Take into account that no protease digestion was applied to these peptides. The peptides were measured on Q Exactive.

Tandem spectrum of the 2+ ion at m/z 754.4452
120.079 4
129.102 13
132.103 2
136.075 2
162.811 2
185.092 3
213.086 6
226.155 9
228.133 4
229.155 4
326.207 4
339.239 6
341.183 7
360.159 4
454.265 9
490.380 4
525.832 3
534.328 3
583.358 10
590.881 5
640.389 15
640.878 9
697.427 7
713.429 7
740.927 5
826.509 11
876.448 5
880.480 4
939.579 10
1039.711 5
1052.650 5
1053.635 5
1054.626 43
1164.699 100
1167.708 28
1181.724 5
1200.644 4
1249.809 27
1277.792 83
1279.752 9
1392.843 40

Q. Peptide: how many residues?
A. 13 residues in total.

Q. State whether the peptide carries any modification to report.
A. No, none to report.

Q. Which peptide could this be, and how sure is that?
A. DPKIDLIRTLNIP 99%

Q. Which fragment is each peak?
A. 1277.792 y11-H2O | 1054.626 y9 | 1392.843 b12 | 1167.708 y10 | 826.509 y7 | 583.358 b10^2+ | 454.265 b4 | 226.155 PK internal | 1279.752 b11 | 713.429 y6 | 341.183 b3 | 213.086 b2 | 339.239 PKI internal | 229.155 y2 | 228.133 LN internal | 185.092 a2

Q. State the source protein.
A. Lysosome membrane protein 2 (SCARB2, Q14108), residues 127 to 139.

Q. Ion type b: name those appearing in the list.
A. b2, b3, b4, b10, b11 and b12.

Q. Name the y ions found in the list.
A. y2, y6, y7, y9 and y10.